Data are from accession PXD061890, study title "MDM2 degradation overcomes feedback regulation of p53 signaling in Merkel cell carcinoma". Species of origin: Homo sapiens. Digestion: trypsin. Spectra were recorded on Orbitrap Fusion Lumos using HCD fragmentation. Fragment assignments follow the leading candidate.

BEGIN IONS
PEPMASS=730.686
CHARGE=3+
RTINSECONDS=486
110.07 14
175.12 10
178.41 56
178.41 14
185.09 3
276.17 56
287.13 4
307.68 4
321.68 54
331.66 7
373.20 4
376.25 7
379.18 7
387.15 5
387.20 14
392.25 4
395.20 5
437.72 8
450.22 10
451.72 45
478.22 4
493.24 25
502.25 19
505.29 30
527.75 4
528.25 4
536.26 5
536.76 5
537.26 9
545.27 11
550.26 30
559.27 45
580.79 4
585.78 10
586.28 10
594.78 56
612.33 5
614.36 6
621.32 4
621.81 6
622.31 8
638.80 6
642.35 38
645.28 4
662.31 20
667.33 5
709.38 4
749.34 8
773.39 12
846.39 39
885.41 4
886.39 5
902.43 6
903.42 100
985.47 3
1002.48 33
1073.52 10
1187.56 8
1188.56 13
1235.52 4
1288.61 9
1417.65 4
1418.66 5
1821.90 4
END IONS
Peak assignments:
175.12  y1
276.17  y2
478.22  y4
662.31  y6
331.66  y6^2
749.34  y7
846.39  y8
903.42  y9
1002.48  y10
1073.52  y11
1187.56  y12
1288.61  y13
1417.65  y14
376.25  b1
505.29  b2
642.35  b3
321.68  b3^2
773.39  b4
387.20  b4^2
902.43  b5
451.72  b5^2
502.25  b6^2
559.27  b7^2
1188.56  b8
594.78  b8^2
645.28  y6-NH3
885.41  y9-H2O
886.39  y9-NH3
985.47  b6-H2O
493.24  b6-H2O^2
550.26  b7-H2O^2
585.78  b8-H2O^2
614.36  a3
185.09  PS internal
287.13  TNA internal
387.15  PSSD internal
110.07  imm H
586.28  b8-H2O^2 isotope
1418.66  y14 isotope
Candidates: {"[TMTpro]-AEHMETNAVGPSPSSDTR": "99%"}
Modifications: a TMTpro tag on the N-terminus
Chemical formula: C83[13C]7H145N25[15N]2O34S
Calculated monoisotopic mass: 2189.0344 Da
Bonds covered: 15 of 17
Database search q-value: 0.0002
Measured neutral mass: 2189.036 Da